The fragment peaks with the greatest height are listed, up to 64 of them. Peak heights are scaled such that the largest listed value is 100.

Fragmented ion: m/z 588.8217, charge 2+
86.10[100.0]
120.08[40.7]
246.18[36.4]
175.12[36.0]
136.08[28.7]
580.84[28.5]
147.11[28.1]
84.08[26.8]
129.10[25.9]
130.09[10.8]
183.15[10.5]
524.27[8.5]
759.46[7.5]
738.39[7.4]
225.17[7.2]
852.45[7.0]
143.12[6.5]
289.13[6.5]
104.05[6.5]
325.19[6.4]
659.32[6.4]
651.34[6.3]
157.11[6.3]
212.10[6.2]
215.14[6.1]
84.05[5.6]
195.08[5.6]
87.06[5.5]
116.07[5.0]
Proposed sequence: NPLNTIYDVK 99%
PTMs: none | Bond coverage: 5 of 9 | Measured neutral mass: 1175.629 Da
Ion assignments: Imm-K-NH3 = 84.08, Imm-L/I = 86.10, a1 = 87.06, y1-H2O = 129.10, y1-NH3 = 130.09, Imm-Y = 136.08, y1 = 147.11, b2-NH3 = 195.08, b2 = 212.10, internal TI = 215.14, y2 = 246.18, b3 = 325.19, y4 = 524.27, y7 = 852.45

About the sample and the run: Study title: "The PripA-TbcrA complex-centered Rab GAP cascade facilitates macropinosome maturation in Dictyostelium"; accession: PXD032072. The sample was obtained from Dictyostelium discoideum. Cleaved with trypsin. The measurements used Q Exactive as the mass spectrometer and HCD for fragmentation.